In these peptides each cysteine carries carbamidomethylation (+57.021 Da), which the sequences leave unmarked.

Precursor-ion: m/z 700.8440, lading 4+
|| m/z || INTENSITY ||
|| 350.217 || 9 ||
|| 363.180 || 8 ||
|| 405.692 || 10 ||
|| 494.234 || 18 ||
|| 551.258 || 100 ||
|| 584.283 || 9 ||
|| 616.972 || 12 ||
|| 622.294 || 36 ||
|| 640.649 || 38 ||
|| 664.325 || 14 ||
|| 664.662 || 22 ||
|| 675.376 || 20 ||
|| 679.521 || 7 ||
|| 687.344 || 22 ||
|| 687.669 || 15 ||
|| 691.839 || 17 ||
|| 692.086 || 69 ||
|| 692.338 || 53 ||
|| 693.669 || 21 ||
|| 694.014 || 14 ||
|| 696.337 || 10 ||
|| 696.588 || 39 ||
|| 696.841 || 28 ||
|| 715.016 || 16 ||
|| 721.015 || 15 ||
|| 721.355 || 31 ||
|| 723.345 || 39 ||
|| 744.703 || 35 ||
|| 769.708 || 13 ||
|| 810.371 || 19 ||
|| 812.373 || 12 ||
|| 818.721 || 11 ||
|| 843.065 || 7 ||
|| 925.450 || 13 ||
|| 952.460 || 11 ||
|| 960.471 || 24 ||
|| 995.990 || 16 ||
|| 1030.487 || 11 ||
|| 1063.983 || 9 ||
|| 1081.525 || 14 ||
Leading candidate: VHIPVEPDMGNFRQEVAASTAGMSTR
Assignment confidence: strong
Mods: none
Molecular formula: C118H190N36O39S2
Theoretical neutral mass: 2799.3432 Da
Precursor error: +1.3 ppm
Explained intensity: 57%
Backbone bonds with an ion: 9 of 25
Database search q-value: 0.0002
Organism: Mycobacterium phage
Fragment assignments:
494.23	y4
551.26	y5
622.29	y6
723.35	y7
810.37	y8
405.69	y8++
952.46	y10
350.22	b3
675.38	b6
616.97	b16+++
960.47	b17++
640.65	b17+++
995.99	b18++
664.33	b18+++
769.71	b22+++
1030.49	b19-H2O++
1081.53	b20-NH3++
696.34	parent-H2O++++
696.59	parent-NH3++++
664.66	b18+++ isotope
696.84	parent-NH3++++ isotope

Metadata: Organism(s): Mycobacterium phage Bxb1. Conditions of this sample: material: purified phage particles; extract: SDS lysate, S-trap tryptic digest. The enzyme used for digestion was trypsin. Instrument | timsTOF Pro 2.